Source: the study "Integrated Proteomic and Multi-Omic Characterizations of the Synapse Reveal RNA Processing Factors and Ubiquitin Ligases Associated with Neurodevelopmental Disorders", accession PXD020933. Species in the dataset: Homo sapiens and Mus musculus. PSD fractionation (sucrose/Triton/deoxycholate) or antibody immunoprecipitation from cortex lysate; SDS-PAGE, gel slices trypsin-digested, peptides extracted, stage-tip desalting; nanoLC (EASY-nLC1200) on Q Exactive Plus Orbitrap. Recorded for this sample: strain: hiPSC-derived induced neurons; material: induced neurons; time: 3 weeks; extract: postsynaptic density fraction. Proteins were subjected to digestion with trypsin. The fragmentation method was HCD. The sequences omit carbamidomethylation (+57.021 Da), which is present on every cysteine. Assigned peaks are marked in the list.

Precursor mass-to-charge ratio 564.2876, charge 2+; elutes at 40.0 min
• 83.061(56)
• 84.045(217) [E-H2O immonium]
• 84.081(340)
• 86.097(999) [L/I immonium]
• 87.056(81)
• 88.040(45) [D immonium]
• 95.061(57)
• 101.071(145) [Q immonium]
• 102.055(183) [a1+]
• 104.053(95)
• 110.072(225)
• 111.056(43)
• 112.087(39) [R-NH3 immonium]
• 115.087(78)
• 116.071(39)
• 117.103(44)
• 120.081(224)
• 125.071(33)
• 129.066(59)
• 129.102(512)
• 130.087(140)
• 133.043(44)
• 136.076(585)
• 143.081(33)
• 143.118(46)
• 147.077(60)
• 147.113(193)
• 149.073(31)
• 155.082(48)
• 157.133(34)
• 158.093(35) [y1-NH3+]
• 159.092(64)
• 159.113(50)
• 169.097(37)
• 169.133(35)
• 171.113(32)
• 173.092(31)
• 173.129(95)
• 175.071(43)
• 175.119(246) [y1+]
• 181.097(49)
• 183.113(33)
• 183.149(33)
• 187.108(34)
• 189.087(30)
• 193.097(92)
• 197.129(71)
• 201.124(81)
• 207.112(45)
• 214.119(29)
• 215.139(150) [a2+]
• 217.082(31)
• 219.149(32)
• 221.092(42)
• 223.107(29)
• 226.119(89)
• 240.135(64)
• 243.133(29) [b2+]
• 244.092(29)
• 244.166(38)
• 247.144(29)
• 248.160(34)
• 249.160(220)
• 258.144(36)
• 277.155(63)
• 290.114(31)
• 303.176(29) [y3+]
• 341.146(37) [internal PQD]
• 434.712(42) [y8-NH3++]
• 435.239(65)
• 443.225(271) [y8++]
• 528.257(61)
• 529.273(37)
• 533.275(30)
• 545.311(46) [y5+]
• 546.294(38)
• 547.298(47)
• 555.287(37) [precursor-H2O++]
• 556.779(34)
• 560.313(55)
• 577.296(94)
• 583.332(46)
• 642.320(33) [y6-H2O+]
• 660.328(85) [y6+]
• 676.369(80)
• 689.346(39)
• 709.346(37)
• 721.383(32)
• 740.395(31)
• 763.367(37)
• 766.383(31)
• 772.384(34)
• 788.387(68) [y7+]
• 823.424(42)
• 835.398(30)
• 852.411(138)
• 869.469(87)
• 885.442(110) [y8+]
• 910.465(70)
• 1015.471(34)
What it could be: {"ELPQDLEGAR": 0.99}
PTMs: none
Formula: C47H78N14O18
Theoretical neutral mass: 1126.5619 Da
Mass error: -1.1 ppm
Explained intensity: 32%
Bond coverage: 6 of 9
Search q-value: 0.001
Precursor neutral mass: 1126.561 Da